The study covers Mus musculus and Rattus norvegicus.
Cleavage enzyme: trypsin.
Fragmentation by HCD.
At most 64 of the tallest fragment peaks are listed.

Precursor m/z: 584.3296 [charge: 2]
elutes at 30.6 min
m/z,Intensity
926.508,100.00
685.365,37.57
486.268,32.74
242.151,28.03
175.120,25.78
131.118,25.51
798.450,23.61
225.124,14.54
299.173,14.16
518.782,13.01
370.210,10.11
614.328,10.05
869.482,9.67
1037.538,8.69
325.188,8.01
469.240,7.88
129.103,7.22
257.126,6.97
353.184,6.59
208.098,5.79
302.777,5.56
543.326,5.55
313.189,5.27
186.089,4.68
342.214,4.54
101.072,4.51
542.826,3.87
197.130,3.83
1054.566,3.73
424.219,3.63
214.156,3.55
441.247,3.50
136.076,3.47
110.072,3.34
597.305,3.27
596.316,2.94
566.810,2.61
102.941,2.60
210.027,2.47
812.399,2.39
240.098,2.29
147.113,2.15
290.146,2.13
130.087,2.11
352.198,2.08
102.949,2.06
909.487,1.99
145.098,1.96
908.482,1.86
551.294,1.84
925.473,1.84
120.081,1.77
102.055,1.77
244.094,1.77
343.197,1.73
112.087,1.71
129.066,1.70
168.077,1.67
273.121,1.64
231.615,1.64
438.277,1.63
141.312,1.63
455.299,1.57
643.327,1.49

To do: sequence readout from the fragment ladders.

Neutral mass 1166.645 Da (precursor m/z 584.3296, 2+).

Series: y; read from: C-terminus; start: water plus a proton (19.018):
y1 175.120: +156.102 = R
y2 290.146: +115.026 = D
y4 486.268: +196.122 = a gap consistent with P + V
y5 614.328: +128.060 = Q
y6 685.365: +71.037 = A
y7 798.450: +113.085 = L/I
y8 869.482: +71.032 = A
y9 926.508: +57.026 = G
y10 1054.566: +128.058 = Q
From the final y ion to the full peptide (MH+): 113.09 = L/I

b ladder, starting at 1.007 for a proton, read from the N-terminus:
b2 242.151: +241.144 = a gap consistent with L/I + Q
b3 299.173: +57.022 = G
b4 370.210: +71.037 = A

That gives LQGALAQ[196.122]DR; these steps do not settle the rest. Each L may be isoleucine.

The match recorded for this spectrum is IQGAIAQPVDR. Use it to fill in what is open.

- PV: calculated 196.121, observed 196.122
Its calculated mass is 1166.641 Da, and the precursor gives 1166.645.

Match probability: 99%
Marked peaks: 101.072 Imm-Q, 112.087 Imm-R-NH3, 129.066 int(GA), 175.120 y1, 186.089 int(QG), 197.130 int(PV), 214.156 a2, 225.124 b2-NH3, 242.151 b2, 257.126 int(QGA), 273.121 y2-NH3, 290.146 y2, 299.173 b3, 313.189 int(IAQ), 325.188 int(QPV), 342.214 a4, 352.198 b4-H2O, 353.184 b4-NH3, 370.210 b4, 469.240 y4-NH3, 486.268 y4, 518.782 y10-H2O(2+), 596.316 y5-H2O, 597.305 y5-NH3, 614.328 y5, 685.365 y6, 798.450 y7, 869.482 y8, 909.487 y9-NH3, 926.508 y9, 1037.538 y10-NH3, 1054.566 y10